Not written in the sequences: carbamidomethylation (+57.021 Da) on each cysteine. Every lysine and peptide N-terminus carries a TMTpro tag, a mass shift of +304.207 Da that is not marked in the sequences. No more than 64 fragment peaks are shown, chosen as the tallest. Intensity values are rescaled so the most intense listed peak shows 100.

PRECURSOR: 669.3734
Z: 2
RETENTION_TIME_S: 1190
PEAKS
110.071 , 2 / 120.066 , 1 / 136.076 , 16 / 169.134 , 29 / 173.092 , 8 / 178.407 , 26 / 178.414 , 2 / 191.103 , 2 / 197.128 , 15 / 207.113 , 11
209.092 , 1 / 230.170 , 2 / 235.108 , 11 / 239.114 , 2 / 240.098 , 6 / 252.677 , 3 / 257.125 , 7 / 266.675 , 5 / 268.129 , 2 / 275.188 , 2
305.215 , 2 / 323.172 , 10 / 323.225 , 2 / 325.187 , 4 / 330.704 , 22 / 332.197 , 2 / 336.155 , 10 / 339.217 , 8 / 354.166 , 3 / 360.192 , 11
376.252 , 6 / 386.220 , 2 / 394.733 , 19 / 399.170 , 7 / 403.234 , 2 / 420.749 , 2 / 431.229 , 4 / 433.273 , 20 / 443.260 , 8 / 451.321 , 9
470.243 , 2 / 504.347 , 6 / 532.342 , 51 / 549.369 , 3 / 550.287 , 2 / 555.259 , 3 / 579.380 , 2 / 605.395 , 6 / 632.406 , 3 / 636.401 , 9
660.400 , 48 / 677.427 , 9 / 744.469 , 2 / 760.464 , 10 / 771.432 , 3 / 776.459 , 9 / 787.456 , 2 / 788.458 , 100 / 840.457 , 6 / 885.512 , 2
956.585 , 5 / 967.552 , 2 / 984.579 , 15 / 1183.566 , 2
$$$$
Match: AGVQQPVYAT (99%)
Modified residues: only the fixed ones; Molecular formula: C54[13C]7H97N13[15N]2O18; Calculated mass: 1336.7312 Da; Bond coverage: 9 of 9; Measured neutral mass: 1336.732 Da; Cleavage: one end was not made by the enzyme
Peak identities:
120.07  y1
136.08  imm Y
169.13  internal PV-28
173.09  y2-18
191.10  y2
197.13  internal PV
207.11  internal YA-28
235.11  internal YA
257.13  internal QQ
305.22  intact tag
325.19  internal QPV
336.16  y3-18
354.17  y3
360.19  internal PVY
376.25  b1
431.23  internal PVYA
433.27  b2
504.35  a3
532.34  b3
550.29  y5
632.41  a4
660.40  b4
760.46  a5
771.43  b5-17
788.46  b5
885.51  b6
956.59  a7
967.55  b7-17
984.58  b7

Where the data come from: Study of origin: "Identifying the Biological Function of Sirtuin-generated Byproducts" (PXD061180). The material is from Homo sapiens. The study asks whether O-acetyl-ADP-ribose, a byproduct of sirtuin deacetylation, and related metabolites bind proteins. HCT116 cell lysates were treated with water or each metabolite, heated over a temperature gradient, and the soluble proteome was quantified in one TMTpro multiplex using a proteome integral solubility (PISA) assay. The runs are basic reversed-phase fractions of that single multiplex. Experimental condition: strain: HCT116; material: cell lysate; extract: soluble fraction after 48-58 °C heat gradient; multiplexed treatments: water control, O-acetyl-ADP-ribose, ADP-ribose, nicotinamide, NAD, AMP (1 mM each). The protease here was trypsin. Acquired on Orbitrap Fusion Lumos with HCD.